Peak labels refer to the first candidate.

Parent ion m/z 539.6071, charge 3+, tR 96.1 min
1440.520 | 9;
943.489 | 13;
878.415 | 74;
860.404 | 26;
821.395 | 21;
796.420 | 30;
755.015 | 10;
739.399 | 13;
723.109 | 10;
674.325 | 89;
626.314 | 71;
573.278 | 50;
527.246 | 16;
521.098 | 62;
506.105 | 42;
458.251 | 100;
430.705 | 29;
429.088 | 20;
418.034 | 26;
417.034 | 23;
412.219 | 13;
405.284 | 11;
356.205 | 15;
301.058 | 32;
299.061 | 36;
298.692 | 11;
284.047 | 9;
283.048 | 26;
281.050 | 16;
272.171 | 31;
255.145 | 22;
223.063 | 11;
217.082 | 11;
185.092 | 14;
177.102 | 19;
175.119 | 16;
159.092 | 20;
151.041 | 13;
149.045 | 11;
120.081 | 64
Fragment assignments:
- y1 +R, 175.119
- y2 +P, 272.171
- y3 +W, 458.251
- y4 +D, 573.278
- y5 +T, 674.325
- y6 +F, 821.395
- y7 +G, 878.415
- b4, 412.219
- b5 +D, 527.246
- b6 +V, 626.314
- b7 +I, 739.399
- b8 +G, 796.420
- b9 +F, 943.489
- y2-17, 255.145
- y7-18, 860.404
- y7-18^2, 430.705
- a2, 185.092
- TD internal, 217.082
- F immonium, 120.081
- W immonium, 159.092
Best match: DPAKDVIGFTDWPR - confident, 99%
PTMs: none
Explained intensity: 64%
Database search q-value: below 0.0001
Protein: NADH:flavin oxidoreductase/NADH oxidase N-terminal domain-containing protein (CHLRE_17g727300v5, A8J6R7)
Position in protein: 370-383
Organism: Chlamydomonas reinhardtii

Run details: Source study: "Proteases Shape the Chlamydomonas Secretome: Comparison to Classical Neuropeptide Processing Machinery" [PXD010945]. Sample organism: Chlamydomonas reinhardtii. Conditions of this sample: material: soluble secretome of mating gametes; extract: SDS-PAGE gel slice, tryptic digest. Protein cleavage by trypsin. Data were collected on Orbitrap Fusion.